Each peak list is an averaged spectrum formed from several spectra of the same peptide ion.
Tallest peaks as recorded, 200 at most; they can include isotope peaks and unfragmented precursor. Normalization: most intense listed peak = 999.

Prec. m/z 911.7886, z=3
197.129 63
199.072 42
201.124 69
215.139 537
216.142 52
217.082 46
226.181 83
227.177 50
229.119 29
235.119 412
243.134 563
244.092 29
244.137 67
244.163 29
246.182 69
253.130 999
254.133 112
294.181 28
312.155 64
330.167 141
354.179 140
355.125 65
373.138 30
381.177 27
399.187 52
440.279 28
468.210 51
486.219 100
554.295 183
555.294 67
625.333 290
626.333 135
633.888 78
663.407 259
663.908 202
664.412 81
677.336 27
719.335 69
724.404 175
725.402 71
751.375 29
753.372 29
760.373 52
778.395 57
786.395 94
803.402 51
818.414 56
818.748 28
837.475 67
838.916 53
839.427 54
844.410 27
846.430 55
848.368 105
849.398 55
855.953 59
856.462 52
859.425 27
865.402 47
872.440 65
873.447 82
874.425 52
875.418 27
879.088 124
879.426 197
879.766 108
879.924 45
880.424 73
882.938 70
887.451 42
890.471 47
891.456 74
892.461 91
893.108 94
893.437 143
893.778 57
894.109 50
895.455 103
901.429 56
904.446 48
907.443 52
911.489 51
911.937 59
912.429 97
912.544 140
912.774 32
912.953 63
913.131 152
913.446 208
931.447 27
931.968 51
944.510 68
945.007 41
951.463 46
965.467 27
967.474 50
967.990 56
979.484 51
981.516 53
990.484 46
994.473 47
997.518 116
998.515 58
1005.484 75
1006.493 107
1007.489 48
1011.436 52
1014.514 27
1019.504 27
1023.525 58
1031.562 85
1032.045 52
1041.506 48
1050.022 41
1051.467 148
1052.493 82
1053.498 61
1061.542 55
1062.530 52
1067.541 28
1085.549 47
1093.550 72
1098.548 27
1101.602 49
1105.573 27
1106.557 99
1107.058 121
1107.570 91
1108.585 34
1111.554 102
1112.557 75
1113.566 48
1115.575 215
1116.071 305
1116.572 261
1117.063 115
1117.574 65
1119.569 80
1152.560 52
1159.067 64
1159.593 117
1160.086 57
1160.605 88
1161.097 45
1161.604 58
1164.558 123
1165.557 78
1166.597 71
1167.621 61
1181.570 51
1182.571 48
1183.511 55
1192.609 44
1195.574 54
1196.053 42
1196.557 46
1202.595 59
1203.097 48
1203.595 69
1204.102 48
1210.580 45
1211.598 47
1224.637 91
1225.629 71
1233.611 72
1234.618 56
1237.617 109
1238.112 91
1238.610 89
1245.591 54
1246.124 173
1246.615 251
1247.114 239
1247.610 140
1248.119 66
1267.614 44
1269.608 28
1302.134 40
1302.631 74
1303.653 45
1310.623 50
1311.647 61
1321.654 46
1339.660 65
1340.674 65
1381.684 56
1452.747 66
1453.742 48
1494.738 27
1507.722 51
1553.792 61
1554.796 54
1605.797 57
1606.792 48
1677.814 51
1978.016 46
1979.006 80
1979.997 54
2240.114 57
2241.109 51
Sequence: IESSSPSLANGHTLDLNC(+57.02)LVASLTPH (0.99)
PTMs: carbamidomethylation on C18; Calculated mass: 2732.3439 Da; Residues the ladder does not order: P6-S7, L8-A9, G11-H12, S22-L23, P25-H26
Peak labels: int. ES-H2O = 199.07, int. SL = 201.12, a2 = 215.14, a2 iso1 = 216.14, int. ES = 217.08, int. LD = 229.12, y2-H2O = 235.12, b2 = 243.13, b2 iso1 = 244.14, y2 = 253.13, y2 iso1 = 254.13, b3-H2O = 312.16, b3 = 330.17, y3 = 354.18, b4-H2O = 399.19, b5-H2O = 486.22, y5 = 554.30, y5 iso1 = 555.29, y6 = 625.33, y6 iso1 = 626.33, y7 = 724.40, y7 iso1 = 725.40, b16-NH3²⁺ = 803.40, y8 = 837.48, b9 = 872.44, y16²⁺ = 874.43, y17²⁺ = 931.45, y9-H2O = 979.48, y9 = 997.52, y9 iso1 = 998.52, b19²⁺ = 1005.48, y19-H2O²⁺ = 1014.51, y19²⁺ = 1023.53, y10-H2O = 1093.55, y21-H2O²⁺ = 1106.56, y21-H2O²⁺ iso1 = 1107.06, y21-H2O²⁺ iso2 = 1107.57, y10 = 1111.55, y10 iso1 = 1112.56, y10 iso2 = 1113.57, y21²⁺ = 1115.58, y21²⁺ iso1 = 1116.07, y21²⁺ iso2 = 1116.57, y21²⁺ iso3 = 1117.06, y22²⁺ = 1159.07, b23-H2O²⁺ = 1181.57, y23²⁺ = 1202.60, y23²⁺ iso1 = 1203.10, y23²⁺ iso2 = 1203.60, y23²⁺ iso3 = 1204.10, y11 = 1224.64, y11 iso1 = 1225.63, y24-NH3²⁺ = 1237.62, y24-NH3²⁺ iso1 = 1238.11, y24-NH3²⁺ iso2 = 1238.61, y24²⁺ = 1246.12, y24²⁺ iso1 = 1246.62, y24²⁺ iso2 = 1247.11, y24²⁺ iso3 = 1247.61, y25-NH3²⁺ = 1302.13, y25-NH3²⁺ iso1 = 1302.63, y25²⁺ = 1310.62, y12-H2O = 1321.65, y12 = 1339.66, y12 iso1 = 1340.67, y13 = 1452.75, y13 iso1 = 1453.74, y14 = 1553.79, y14 iso1 = 1554.80, b16-NH3 = 1605.80, b16-NH3 iso1 = 1606.79

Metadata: The sample was obtained from Mus musculus. Tandem mass spectra were obtained by HCD.